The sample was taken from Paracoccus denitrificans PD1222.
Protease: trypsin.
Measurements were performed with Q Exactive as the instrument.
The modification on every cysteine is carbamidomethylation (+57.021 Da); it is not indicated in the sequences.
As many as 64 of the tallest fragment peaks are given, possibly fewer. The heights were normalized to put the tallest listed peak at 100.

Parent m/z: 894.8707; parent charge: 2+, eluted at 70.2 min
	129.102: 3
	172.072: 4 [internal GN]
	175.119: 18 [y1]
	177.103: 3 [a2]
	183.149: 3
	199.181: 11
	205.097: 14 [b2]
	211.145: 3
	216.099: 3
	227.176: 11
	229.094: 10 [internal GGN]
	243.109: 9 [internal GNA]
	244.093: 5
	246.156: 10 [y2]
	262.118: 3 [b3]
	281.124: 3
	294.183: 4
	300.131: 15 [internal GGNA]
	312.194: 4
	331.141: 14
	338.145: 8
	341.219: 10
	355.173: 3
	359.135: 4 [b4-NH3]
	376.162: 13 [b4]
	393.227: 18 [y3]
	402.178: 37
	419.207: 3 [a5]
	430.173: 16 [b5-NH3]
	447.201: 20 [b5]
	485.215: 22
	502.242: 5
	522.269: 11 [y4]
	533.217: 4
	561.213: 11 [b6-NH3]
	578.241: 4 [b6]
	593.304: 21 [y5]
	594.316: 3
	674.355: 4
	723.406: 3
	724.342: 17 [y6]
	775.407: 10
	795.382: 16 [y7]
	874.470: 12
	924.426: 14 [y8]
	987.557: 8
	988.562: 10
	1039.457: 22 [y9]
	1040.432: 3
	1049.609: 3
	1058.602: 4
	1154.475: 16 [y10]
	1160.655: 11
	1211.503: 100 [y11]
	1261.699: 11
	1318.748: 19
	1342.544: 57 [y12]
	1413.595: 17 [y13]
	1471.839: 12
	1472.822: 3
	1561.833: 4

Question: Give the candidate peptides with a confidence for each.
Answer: FGGNAMGDDEAMAEFAR [almost certain, 99%]

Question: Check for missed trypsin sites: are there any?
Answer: None were missed.